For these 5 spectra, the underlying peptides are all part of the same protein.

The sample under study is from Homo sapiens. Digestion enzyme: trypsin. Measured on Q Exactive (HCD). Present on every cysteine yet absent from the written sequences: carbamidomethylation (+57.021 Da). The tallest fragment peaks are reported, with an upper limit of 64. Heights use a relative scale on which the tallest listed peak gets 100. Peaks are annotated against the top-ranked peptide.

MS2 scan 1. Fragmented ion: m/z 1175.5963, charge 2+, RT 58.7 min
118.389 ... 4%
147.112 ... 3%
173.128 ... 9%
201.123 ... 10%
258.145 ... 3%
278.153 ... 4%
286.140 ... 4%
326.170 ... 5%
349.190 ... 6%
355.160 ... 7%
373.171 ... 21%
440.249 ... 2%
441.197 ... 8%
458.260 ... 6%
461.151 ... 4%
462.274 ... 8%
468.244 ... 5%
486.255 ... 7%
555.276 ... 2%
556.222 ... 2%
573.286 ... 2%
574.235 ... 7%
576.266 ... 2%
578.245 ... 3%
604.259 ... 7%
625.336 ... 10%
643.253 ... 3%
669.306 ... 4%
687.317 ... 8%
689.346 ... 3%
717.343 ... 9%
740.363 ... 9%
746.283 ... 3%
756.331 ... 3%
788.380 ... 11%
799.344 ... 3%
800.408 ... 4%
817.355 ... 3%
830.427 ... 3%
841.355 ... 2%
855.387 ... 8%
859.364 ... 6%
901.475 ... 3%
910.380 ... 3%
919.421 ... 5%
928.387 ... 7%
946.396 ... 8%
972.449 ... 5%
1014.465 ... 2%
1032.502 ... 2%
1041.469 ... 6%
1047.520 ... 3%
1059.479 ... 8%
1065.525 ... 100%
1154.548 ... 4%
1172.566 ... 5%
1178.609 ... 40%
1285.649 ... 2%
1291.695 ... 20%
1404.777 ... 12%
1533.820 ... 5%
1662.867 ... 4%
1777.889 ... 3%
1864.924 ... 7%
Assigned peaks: 147.11 (y1 +K); 278.15 (y2 +M); 349.19 (y3 +A); 462.27 (y4 +L); 625.34 (y5 +Y); 740.36 (y6 +D); 855.39 (y7 +D); 1065.53 (y9 +PI); 1178.61 (y10 +L); 1291.70 (y11 +L); 1404.78 (y12 +L); 1533.82 (y13 +E); 1662.87 (y14 +E); 1777.89 (y15 +D); 1864.92 (y16 +S); 201.12 (b2 +SL); 258.15 (b3 +G); 373.17 (b4 +D); 486.26 (b5 +I); 573.29 (b6 +S); 817.36 (b8 +DE); 946.40 (b9 +E); 1059.48 (b10 +L); 1172.57 (b11 +L); 1285.65 (b12 +L); 1047.52 (y9-H2O); 355.16 (b4-H2O); 468.24 (b5-H2O); 555.28 (b6-H2O); 799.34 (b8-H2O); 928.39 (b9-H2O); 1041.47 (b10-H2O); 1154.55 (b11-H2O); 173.13 (a2); 458.26 (a5); 286.14 (LGD internal); 326.17 (PID internal); 441.20 (PIDD internal); 461.15 (SDEE internal); 604.26 (PIDDY internal); 717.34 (PIDDYL internal)
Possible peptides:
1. SLGDISDEELLLPIDDYLAMK, probability 90%

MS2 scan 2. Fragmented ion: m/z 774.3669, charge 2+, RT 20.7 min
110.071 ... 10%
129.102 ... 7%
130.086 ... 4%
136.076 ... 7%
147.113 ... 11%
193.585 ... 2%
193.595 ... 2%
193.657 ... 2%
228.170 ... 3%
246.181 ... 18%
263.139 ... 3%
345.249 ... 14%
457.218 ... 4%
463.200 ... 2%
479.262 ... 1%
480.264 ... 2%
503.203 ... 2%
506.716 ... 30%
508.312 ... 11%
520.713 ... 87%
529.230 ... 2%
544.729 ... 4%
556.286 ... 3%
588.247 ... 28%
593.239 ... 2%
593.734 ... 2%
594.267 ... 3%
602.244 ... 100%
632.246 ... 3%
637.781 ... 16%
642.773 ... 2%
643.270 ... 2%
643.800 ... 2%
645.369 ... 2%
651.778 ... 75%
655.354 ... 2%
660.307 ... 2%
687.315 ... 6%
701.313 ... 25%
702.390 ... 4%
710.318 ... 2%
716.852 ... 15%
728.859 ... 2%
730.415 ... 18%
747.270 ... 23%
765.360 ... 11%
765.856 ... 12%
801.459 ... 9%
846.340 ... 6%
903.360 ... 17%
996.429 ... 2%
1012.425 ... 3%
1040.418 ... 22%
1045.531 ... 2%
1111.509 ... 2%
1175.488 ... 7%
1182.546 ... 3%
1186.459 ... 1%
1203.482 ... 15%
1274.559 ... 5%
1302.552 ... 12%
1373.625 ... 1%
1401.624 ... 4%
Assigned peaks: 147.11 (y1 +K); 246.18 (y2 +V); 345.25 (y3 +V); 508.31 (y4 +Y); 645.37 (y5 +H); 702.39 (y6 +G); 801.46 (y7 +V); 1045.53 (y9 +ED); 716.85 (y12(2+) +ACR); 503.20 (b4); 632.25 (b5 +E); 747.27 (b6 +D); 846.34 (b7 +V); 903.36 (b8 +G); 1040.42 (b9 +H); 520.71 (b9(2+)); 1203.48 (b10 +Y); 602.24 (b10(2+)); 1302.55 (b11 +V); 651.78 (b11(2+)); 1401.62 (b12 +V); 701.31 (b12(2+)); 129.10 (y1-H2O); 130.09 (y1-NH3); 228.17 (y2-H2O); 1186.46 (b10-NH3); 593.24 (b10-H2O(2+)); 593.73 (b10-NH3(2+)); 642.77 (b11-H2O(2+)); 643.27 (b11-NH3(2+)); 1012.43 (a9); 1175.49 (a10); 1274.56 (a11); 1373.63 (a12); 765.36 (precursor-H2O(2+)); 765.86 (precursor-NH3(2+)); 263.14 (YV internal); 457.22 (VGHY internal); 110.07 (H immonium); 136.08 (Y immonium)
Possible peptides:
1. DACREDVGHYVVK, probability 99%

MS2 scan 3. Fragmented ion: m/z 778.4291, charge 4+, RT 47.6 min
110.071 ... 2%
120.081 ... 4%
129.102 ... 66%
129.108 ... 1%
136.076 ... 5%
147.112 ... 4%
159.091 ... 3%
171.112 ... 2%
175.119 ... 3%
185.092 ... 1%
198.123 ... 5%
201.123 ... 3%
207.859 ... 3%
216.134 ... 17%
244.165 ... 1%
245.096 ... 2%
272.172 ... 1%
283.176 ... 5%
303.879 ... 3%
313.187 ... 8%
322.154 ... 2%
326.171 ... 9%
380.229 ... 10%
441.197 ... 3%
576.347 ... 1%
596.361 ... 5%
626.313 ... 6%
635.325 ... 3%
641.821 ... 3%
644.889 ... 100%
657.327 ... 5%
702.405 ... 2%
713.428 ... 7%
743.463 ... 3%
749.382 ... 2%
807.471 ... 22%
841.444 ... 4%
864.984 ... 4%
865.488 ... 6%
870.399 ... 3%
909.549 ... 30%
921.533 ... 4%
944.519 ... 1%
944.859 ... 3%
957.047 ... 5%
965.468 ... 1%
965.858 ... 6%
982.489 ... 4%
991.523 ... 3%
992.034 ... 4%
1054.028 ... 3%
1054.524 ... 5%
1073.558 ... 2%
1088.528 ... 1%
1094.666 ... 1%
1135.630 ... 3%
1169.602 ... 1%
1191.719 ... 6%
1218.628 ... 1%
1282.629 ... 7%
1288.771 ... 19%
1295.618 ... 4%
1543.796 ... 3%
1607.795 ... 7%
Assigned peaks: 175.12 (y1 +R); 713.43 (y6); 909.55 (y8 +PV); 1094.67 (y10 +GK); 1191.72 (y11 +P); 596.36 (y11(2+)); 1288.77 (y12 +P); 644.89 (y12(2+)); 702.41 (y13(2+) +D); 807.47 (y15(2+) +PI); 864.98 (y16(2+) +D); 921.53 (y17(2+) +L); 957.05 (y18(2+) +A); 1135.63 (y21(2+) +PM[Oxidation]L); 965.86 (y27(3+)); 216.13 (b2 +SK); 313.19 (b3 +P); 841.44 (b8); 635.33 (b12(2+)); 749.38 (b14(2+) +LD); 198.12 (b2-H2O); 185.09 (PS internal); 245.10 (PM[Oxidation] internal); 283.18 (PGK internal); 326.17 (LDP internal); 380.23 (PPGK internal); 441.20 (DPID internal); 576.35 (PPGKPV internal); 626.31 (PSKPSE internal); 657.33 (PM[Oxidation]LALD internal); 865.49 (y16(2+) 13C)
Possible peptides:
1. SKPSKPSEPM[Oxidation]LALDPIDPPGKPVPLNITR, probability 99%

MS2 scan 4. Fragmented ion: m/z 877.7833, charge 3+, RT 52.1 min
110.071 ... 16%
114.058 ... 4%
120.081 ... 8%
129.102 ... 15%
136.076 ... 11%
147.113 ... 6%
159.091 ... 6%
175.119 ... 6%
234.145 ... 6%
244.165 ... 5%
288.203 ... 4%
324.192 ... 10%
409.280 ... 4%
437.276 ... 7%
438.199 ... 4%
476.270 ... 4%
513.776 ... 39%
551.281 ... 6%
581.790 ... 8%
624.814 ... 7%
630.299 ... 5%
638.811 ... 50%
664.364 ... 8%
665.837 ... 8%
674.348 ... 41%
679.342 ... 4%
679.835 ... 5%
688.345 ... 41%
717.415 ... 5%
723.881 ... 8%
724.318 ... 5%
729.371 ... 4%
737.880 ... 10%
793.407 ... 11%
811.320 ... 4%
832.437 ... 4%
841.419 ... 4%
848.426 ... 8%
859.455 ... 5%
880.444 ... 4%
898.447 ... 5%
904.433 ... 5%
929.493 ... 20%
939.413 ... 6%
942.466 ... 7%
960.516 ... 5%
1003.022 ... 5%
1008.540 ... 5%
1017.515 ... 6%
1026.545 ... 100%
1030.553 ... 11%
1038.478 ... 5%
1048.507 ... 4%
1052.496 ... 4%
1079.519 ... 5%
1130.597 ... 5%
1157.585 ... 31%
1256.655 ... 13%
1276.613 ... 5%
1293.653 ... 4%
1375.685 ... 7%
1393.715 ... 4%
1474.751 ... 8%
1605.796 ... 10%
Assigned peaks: 147.11 (y1 +K); 234.15 (y2 +S); 476.27 (y4 +IE); 717.42 (y6 +QI); 832.44 (y7 +D); 929.49 (y8 +P); 1026.55 (y9 +P); 513.78 (y9(2+)); 1157.59 (y10 +M); 1256.66 (y11 +V); 324.19 (b3 +[Gln->pyro-Glu]-QVL); 437.28 (b4 +L); 960.52 (b8); 581.79 (b10(2+) +SD); 1276.61 (b11 +N); 638.81 (b11(2+)); 1375.69 (b12 +V); 688.35 (b12(2+)); 1474.75 (b13 +V); 737.88 (b13(2+)); 1605.80 (b14 +M); 129.10 (y1-H2O); 1008.54 (y9-H2O); 630.30 (b11-NH3(2+)); 679.34 (b12-H2O(2+)); 679.84 (b12-NH3(2+)); 729.37 (b13-NH3(2+)); 409.28 (a4); 438.20 (PPDQ internal); 551.28 (PPDQI internal); 664.36 (PPDQII internal); 110.07 (H immonium)
Possible peptides:
1. [Gln->pyro-Glu]-QVLLKEEHSDNVVMPPDQIIESK, probability 99%

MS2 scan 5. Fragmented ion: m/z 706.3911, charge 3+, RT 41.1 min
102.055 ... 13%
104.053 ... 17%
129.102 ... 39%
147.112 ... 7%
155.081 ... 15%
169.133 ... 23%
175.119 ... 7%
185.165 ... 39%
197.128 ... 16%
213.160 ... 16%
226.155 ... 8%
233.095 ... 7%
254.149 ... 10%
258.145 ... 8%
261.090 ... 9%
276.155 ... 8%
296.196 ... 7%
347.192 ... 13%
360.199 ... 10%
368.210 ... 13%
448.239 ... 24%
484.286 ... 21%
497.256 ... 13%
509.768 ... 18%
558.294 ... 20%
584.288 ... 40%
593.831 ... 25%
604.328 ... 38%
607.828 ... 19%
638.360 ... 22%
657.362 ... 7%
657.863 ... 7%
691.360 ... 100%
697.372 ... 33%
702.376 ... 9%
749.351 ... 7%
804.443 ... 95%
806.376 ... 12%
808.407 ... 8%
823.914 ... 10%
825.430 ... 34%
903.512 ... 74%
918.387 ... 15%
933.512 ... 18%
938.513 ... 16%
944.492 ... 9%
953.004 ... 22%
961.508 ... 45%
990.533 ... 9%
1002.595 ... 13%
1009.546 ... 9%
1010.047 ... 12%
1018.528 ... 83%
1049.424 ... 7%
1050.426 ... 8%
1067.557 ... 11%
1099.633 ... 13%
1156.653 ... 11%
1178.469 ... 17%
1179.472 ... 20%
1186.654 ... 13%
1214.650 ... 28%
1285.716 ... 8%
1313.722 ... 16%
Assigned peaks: 147.11 (y1 +K); 276.16 (y2 +E); 347.19 (y3 +A); 448.24 (y4 +T); 604.33 (y6 +GV); 691.36 (y7 +S); 804.44 (y8 +I); 903.51 (y9 +V); 1099.63 (y11 +PV); 1156.65 (y12 +G); 953.00 (y19(2+)); 1009.55 (y20(2+) +L); 213.16 (b2 +VL); 484.29 (b4 +DR); 638.36 (b6 +PG); 368.21 (b7(2+) +P); 961.51 (b9 +PE); 1018.53 (b10 +G); 509.77 (b10(2+)); 558.29 (b11(2+) +P); 1214.65 (b12 +V); 607.83 (b12(2+)); 1313.72 (b13 +V); 657.36 (b13(2+)); 129.10 (y1-H2O); 258.15 (y2-H2O); 185.17 (a2); 933.51 (a9); 990.53 (a10); 1186.65 (a12); 1285.72 (a13); 155.08 (PG internal); 169.13 (PV-CO internal); 197.13 (PV internal); 254.15 (GPV internal); 296.20 (PVV internal); 102.06 (E immonium); 657.86 (b13(2+) 13C); 1010.05 (y20(2+) 13C)
Possible peptides:
1. VLDRPGPPEGPVVISGVTAEK, probability 99%
Another precursor seems to contribute: KMEGDLNEMEIQLSHANR (3+, m/z 705.67): 175.12 (y1); 360.20 (y3); 497.26 (y4); 584.29 (y5); 697.37 (y6); 825.43 (y7); 938.51 (y8); 1067.56 (y9)

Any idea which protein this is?
Titin (TTN, Q8WZ42).